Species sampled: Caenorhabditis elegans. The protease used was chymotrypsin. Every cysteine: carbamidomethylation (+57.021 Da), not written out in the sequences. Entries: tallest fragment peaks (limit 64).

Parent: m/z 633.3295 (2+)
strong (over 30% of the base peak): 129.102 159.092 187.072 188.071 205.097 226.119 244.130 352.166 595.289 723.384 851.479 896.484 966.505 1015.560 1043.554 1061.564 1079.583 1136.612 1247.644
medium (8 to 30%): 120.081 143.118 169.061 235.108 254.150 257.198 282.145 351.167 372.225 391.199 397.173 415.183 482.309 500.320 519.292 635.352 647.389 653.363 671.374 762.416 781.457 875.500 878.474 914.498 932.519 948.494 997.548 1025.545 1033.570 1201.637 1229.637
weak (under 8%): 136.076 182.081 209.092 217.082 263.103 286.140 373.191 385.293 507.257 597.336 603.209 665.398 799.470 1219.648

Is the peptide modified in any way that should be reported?
No, none.

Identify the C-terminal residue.
It is tryptophan (W).

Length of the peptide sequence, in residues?
A total of 10 residues.

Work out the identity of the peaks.
imm F: 120.081
imm W: 159.092
b2-18: 169.061
b2: 187.072
y1: 205.097
internal-DF-28: 235.108
internal-DK: 244.130
internal-KK: 257.198
internal-DF: 263.103
b3-18: 282.145
internal-GLD: 286.140
y2: 352.166
internal-DKK: 372.225
internal-KKK: 385.293
internal-KDF: 391.199
b4-18: 397.173
b4: 415.183
internal-DKKK: 500.320
internal-KKDF: 519.292
y4: 595.289
b6-18: 653.363
b6: 671.374
y5: 723.384
b7-18: 781.457
b7: 799.470
y6: 851.479
b8-18: 896.484
b8: 914.498
y7-18: 948.494
y7: 966.505
a9: 1033.570
b9-18: 1043.554
b9: 1061.564
y8: 1079.583
y9: 1136.612

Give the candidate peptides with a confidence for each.
EGLDKKKDFW
Posterior probability: 99%

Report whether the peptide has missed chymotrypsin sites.
2 in total, after L3 and F9.

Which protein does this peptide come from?
ADP/ATP translocase (Q17407), residues 105 to 114 (other genes whose proteins hold it: 1).

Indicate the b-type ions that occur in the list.
b2, b4, b6, b7, b8 and b9.